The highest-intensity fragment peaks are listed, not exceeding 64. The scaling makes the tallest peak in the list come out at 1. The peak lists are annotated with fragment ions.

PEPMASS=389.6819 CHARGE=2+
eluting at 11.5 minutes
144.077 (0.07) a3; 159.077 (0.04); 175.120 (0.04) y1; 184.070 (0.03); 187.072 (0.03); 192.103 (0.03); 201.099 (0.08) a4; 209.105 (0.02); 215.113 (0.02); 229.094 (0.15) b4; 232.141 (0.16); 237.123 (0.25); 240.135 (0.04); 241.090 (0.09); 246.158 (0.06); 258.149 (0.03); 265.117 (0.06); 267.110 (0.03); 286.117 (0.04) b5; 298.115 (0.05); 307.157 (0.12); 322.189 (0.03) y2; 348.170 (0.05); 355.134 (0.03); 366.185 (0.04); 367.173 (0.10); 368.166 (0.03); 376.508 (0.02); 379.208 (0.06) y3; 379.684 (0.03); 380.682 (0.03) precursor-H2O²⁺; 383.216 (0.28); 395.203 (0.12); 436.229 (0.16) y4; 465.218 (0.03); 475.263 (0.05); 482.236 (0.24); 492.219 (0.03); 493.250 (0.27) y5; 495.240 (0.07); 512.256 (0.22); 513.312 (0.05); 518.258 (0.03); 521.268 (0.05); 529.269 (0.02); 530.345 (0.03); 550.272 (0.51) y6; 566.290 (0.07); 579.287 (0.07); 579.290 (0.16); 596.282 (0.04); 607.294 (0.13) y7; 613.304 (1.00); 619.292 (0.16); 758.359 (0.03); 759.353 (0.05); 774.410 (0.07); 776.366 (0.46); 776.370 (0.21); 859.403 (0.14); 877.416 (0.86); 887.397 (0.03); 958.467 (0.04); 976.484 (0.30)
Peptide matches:
1. GGGGGGGGFR (prob. 99%)
Modifications: none
Chemical formula: C31H47N13O11
Precursor error: -3.3 ppm
Intensity explained: 20%
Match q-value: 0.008
Observed mass: 777.349 Da
Order taken from the database: none

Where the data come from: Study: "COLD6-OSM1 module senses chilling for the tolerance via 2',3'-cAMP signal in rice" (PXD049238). The specimen is from Oryza sativa. Sample conditions: material: seedlings; genotype: COLD6ind-GFP transgenic; treatment: chilling 4 °C; time: 1 h chilling, three-leaf stage; extract: anti-GFP immunoprecipitate. Protein cleavage by trypsin. Acquisition was done on TripleTOF 5600.